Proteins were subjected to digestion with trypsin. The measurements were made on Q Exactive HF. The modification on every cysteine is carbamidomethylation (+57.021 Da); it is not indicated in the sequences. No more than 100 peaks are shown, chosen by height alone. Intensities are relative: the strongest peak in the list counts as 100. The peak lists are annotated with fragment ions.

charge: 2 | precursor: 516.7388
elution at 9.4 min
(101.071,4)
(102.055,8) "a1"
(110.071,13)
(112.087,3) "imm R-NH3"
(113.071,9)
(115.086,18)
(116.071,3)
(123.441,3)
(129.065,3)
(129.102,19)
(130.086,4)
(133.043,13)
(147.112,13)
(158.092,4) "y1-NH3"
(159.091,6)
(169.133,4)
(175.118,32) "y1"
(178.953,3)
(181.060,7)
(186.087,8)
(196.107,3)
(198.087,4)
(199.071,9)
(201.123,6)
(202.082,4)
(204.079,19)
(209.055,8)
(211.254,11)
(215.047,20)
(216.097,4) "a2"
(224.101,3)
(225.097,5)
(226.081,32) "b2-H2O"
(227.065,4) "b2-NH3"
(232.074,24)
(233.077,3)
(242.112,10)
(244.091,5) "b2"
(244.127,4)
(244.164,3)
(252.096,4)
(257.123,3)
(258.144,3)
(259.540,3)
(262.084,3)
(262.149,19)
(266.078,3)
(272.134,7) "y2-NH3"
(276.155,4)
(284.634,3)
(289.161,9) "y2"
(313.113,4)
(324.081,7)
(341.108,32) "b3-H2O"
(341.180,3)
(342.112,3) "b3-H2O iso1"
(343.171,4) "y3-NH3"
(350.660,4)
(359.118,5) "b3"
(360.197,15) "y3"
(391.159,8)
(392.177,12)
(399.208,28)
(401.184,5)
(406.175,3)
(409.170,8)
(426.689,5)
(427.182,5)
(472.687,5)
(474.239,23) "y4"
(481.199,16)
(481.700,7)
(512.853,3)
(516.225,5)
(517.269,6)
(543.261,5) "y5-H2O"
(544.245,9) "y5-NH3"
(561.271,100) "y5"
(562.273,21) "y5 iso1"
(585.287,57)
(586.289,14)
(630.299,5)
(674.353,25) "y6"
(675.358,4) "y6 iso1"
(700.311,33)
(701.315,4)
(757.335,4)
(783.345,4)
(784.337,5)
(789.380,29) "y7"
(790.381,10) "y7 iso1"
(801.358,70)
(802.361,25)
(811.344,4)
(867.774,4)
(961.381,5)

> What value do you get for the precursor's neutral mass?
1031.463 Da. Working: subtract the proton mass 1.00728 from the m/z, then multiply by 2.

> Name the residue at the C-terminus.
It is arginine (R).

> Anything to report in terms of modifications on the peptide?
None to report.

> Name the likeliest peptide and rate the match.
ENDLSNANR
Probability: 0.99

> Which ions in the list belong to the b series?
b2 and b3.

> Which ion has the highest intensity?
m/z: 561.271 | Ion: y5 | Description: the last 5 residues (SNANR), charge 1+

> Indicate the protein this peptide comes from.
Major antigen-like (LOC116302485, A0A6P8ILG1, Actinia tenebrosa), residues 2084 to 2092.